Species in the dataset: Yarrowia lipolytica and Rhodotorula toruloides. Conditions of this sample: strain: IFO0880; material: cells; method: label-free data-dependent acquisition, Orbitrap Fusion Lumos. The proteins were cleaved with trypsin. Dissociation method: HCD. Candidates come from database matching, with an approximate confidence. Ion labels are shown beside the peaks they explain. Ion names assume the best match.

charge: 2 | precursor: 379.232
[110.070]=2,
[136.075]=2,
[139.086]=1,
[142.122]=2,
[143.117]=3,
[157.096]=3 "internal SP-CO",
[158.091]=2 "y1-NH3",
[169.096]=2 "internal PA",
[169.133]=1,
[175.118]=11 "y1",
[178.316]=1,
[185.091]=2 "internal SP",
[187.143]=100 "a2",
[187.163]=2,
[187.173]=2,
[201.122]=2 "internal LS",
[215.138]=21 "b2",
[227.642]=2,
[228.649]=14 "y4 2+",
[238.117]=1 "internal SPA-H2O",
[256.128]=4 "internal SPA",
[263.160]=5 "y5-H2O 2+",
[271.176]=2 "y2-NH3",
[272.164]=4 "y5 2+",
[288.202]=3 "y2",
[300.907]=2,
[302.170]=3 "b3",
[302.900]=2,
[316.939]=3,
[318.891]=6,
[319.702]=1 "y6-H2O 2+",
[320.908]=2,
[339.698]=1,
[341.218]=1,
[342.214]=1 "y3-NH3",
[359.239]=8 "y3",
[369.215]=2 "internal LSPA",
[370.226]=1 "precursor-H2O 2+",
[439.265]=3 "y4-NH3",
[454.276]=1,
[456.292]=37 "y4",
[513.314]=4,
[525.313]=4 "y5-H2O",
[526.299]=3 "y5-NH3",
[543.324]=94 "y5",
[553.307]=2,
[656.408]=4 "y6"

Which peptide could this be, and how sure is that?
TLSPALR
P(correct): 0.99

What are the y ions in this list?
y1, y2, y3, y4, y5 and y6.